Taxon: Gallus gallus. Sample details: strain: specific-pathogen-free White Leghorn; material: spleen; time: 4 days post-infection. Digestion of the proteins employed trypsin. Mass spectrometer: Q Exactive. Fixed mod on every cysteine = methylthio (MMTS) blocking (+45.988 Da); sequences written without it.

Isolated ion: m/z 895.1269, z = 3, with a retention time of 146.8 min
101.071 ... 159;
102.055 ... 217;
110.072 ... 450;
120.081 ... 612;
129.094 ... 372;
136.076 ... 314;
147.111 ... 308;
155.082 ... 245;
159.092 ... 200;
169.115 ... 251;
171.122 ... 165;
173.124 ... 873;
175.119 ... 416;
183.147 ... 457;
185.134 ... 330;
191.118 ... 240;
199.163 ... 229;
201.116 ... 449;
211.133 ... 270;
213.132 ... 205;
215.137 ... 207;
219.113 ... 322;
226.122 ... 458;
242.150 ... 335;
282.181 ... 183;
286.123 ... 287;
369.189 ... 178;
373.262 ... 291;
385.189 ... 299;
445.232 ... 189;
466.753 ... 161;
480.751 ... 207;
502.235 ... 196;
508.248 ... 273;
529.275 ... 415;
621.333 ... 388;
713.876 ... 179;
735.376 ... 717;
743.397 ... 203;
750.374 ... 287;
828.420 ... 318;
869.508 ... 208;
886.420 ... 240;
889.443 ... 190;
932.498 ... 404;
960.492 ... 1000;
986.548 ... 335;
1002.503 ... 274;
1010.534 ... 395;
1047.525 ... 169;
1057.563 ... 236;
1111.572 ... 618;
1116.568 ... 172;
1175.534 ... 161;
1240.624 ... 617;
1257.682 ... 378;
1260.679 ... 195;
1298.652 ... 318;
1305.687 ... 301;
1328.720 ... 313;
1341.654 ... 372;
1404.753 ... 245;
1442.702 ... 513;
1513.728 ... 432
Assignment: PRDPPTAPGAPIATTETLFELGFER
Reliability: almost certain
Other contenders: n/a
Precursor mass error: -2.4 ppm
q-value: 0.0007
Protein: Transmembrane protein 214 (TMEM214, A0A8V0XVN2)
Protein positions: 27-51
Protein's organism: Gallus gallus
Residues the ladder does not order: P1-D3, P4-A7, P8-G9, L18-F19, F23-E24
Identified fragments: imm. E at 102.055, imm. F at 120.081, int PG at 155.082, y1 at 175.119, int TL at 215.137, y3²⁺ at 226.122, int API at 282.181, b3 at 369.189, b9²⁺ at 445.232, b10²⁺ at 480.751, y4 at 508.248, b11²⁺ at 529.275, y5 at 621.333, b15-NH3²⁺ at 713.876, b7 at 735.376, y6 at 750.374, b17-H2O²⁺ at 828.420, b9 at 889.443, a10 at 932.498, b10 at 960.492, y8 at 1010.534, b11 at 1057.563, y9 at 1111.572, y10 at 1240.624, y11 at 1341.654, y12 at 1442.702, y13 at 1513.728